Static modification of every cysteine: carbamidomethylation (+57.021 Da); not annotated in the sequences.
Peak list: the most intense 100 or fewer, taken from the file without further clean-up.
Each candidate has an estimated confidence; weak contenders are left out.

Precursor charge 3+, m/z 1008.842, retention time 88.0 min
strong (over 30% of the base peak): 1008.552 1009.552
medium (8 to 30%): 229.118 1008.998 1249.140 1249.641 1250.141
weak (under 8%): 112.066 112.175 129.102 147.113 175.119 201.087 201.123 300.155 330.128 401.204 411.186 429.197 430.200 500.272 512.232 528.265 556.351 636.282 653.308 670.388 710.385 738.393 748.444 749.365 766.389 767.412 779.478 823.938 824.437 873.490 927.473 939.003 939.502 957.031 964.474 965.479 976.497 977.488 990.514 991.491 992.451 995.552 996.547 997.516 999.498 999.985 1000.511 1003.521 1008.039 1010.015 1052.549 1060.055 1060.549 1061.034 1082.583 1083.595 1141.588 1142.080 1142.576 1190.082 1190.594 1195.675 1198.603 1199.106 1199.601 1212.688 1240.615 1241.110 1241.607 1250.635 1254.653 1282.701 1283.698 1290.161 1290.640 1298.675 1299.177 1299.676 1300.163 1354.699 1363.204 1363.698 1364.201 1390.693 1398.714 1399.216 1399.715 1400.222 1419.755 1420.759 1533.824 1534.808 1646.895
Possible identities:
1) VEAEVTNYNQMVLNHSISPLDNPAQIK: high
Modifications: none | Theoretical neutral mass: 3023.5022 Da | Share of listed intensity explained: 43% | Bonds covered: 19 of 26 | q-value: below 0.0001 | Source protein: Large ribosomal subunit protein uL29 (rpmC, A0A6N2RG43) | Position in protein: 20-46 | Order taken from the database: V1-E2, N9-Q10, P19-D21, P23-I26
Ions assigned:
129.102 → y1-H2O
147.113 → y1
201.087 → int(EA)
201.123 → a2
229.118 → b2
300.155 → b3
330.128 → int(EAE)
401.204 → a4
411.186 → b4-H2O
429.197 → b4
430.200 → b4 M+1
500.272 → a5
528.265 → b5
556.351 → y5
670.388 → y6
710.385 → y13^2
767.412 → y14^2
823.938 → y15^2
824.437 → y15^2 M+1
873.490 → y16^2
939.003 → y17^2
939.502 → y17^2 M+1
995.552 → y9
996.547 → y9 M+1
1060.055 → y19^2
1060.549 → y19^2 M+1
1082.583 → y10
1083.595 → y10 M+1
1141.588 → y20^2
1190.082 → y21-NH3^2
1195.675 → y11
1198.603 → y21^2
1199.106 → y21^2 M+1
1199.601 → y21^2 M+2
1240.615 → y22-NH3^2
1241.110 → y22-NH3^2 M+1
1241.607 → y22-NH3^2 M+2
1249.140 → y22^2
1249.641 → y22^2 M+1
1250.141 → y22^2 M+2
1250.635 → y22^2 M+3
1282.701 → y12
1283.698 → y12 M+1
1290.161 → y23-NH3^2
1298.675 → y23^2
1299.177 → y23^2 M+1
1299.676 → y23^2 M+2
1354.699 → y24-NH3^2
1363.204 → y24^2
1363.698 → y24^2 M+1
1364.201 → y24^2 M+2
1398.714 → y25^2
1399.216 → y25^2 M+1
1399.715 → y25^2 M+2
1400.222 → y25^2 M+3
1419.755 → y13
1420.759 → y13 M+1
1533.824 → y14
1646.895 → y15

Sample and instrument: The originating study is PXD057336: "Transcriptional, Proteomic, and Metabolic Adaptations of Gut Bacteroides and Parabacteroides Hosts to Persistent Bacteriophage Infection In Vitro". Digestion: trypsin. The measurements used Orbitrap Exploris 480 as the mass spectrometer and HCD for fragmentation.